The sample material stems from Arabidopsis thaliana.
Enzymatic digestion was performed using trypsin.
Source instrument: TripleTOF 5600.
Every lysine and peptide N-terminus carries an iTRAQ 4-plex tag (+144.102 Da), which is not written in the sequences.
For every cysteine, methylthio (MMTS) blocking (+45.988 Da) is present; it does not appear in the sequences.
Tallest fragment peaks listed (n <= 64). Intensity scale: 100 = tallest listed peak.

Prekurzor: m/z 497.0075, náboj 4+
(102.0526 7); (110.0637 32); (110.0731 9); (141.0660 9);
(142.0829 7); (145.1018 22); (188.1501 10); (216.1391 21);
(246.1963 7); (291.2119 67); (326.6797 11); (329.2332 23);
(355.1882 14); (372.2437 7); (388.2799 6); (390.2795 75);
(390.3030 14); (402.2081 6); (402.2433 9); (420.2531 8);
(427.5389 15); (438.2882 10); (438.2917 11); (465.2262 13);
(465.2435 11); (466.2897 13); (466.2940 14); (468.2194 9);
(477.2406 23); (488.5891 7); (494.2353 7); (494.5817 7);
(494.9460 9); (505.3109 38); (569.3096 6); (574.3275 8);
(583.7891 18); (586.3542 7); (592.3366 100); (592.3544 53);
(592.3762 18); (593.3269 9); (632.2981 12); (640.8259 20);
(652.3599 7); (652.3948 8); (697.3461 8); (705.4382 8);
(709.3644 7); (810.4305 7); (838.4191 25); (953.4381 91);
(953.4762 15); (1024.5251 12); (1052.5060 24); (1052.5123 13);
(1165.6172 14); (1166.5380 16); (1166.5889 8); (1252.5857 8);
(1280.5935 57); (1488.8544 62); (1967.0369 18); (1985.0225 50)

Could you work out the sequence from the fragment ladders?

Converting the precursor at m/z 497.0075 (4+) to neutral mass gives 1984.001 Da.

The y ions, taken from the C-terminus, build up from water plus a proton (19.018):
y1 291.2119: +272.1941 = K(+144.10)
y2 390.2795: +99.0676 = V
y3 505.3109: +115.0314 = D
y4 592.3366: +87.0257 = S
y5 705.4382: +113.1016 = L/I
From the final y ion to the full peptide (MH+): 1279.57 = residues left unassigned

b ions: N-terminus first, starting mass one proton (1.007):
b2 329.2332: +328.2259 = a gap that fits A + L/I, after taking off the terminal +144.10 (order open)
b3 466.2897: +137.0565 = H
b(n) 652.3599: +186.0702 = a gap that fits W, or A + D, or E + G (order open)
b(n) 709.3644: +57.0045 = G
b(n) 838.4191: +129.0547 = E
b(n) 953.4381: +115.0190 = D
b(n) 1052.5123: +99.0742 = V
b(n) 1166.5380: +114.0257 = N
b(n) 1280.5935: +114.0555 = N

Combined: <328.2259>H<186.0702>GEDVNNLSDVK. These steps give only the mass of each gap. L = Leu or Ile.

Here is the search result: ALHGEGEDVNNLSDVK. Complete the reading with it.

(itraq4)-AL weighs 328.223, for the gap of 328.2259.
GE weighs 186.064, for the gap of 186.0702.
Whole peptide: calculated 1984.011 Da, measured 1984.001.

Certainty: 0.99
Fragment ions:
592.3366,y4
953.4381,b8
390.2795,y2
291.2119,y1
1280.5935,b11
1985.0225,p
505.3109,y3
838.4191,b7
329.2332,b2
583.7891,b10(2+)
1166.5380,b10
355.1882,b6(2+)
1052.5123,b9
466.2897,b3
632.2981,b11-NH3(2+)
326.6797,b5(2+)
438.2917,a3
188.1501,a1
110.0731,H immonium
468.2194,b8-H2O(2+)
705.4382,y5
574.3275,y4-H2O
697.3461,b12(2+)
652.3599,b5
709.3644,b6